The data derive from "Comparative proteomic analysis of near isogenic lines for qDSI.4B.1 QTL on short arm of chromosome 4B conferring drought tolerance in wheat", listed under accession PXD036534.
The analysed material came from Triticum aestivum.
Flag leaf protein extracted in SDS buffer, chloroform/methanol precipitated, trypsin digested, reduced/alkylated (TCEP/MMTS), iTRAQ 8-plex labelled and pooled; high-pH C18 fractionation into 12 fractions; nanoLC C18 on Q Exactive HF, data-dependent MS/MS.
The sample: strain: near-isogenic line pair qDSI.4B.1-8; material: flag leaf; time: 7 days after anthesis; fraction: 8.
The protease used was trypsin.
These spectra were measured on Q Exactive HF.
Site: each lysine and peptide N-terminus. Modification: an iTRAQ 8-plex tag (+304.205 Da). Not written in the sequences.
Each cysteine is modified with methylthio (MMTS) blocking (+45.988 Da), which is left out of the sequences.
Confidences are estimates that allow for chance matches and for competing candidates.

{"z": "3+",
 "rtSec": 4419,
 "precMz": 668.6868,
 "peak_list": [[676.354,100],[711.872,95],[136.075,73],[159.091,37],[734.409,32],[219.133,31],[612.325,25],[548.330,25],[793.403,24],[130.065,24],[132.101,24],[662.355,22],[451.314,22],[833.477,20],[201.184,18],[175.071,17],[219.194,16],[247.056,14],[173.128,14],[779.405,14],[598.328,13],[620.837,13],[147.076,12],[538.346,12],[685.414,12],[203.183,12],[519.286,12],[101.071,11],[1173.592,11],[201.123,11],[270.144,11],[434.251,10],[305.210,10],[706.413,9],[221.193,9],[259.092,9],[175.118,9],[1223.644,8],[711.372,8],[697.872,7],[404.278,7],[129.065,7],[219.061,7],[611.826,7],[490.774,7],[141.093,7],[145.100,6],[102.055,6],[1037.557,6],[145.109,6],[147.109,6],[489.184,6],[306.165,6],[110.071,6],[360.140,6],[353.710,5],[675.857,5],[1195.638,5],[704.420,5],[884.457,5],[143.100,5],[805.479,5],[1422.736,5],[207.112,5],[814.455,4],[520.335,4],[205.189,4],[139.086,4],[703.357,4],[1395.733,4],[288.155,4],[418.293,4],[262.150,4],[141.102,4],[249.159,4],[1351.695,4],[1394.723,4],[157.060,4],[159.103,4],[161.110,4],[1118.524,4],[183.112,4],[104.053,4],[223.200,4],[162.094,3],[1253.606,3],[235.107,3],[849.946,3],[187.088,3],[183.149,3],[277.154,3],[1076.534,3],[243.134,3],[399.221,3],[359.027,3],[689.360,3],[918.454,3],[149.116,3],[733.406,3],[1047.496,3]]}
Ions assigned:
101.07 imm Q
102.06 imm E
132.10 y1
136.08 imm Y
147.08 int SS-CO
157.06 int SS-H2O
159.09 imm W
175.07 int SS
201.12 y2-H2O
207.11 int AY-CO
219.13 y2
235.11 int AY
249.16 int YL-CO
277.15 int YL
288.16 y3-H2O
305.21 cleaved tag
306.17 y3
434.25 b1
490.77 b5^2
519.29 b6^2
612.33 b7^2
676.35 b8^2
703.36 b9-NH3^2
711.87 b9^2
793.40 b10^2
849.95 b11^2
884.46 b12-H2O^2
1037.56 b6
1223.64 b7
1351.70 b8
1422.74 b9
Assignment: EYRVQGWQAYLSSL (confidence 0.99)
Modified residues: only the fixed ones
Molecular formula: C85[13C]7H138N23[15N]O26
Theoretical neutral mass: 2003.0419 Da
Cleavages seen: 10 of 13
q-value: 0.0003
From protein: Uridine 5'-monophosphate synthase (LOC123072523, A0A9R1FQX6)
Taxon: Triticum aestivum
Neutral mass: 2003.039 Da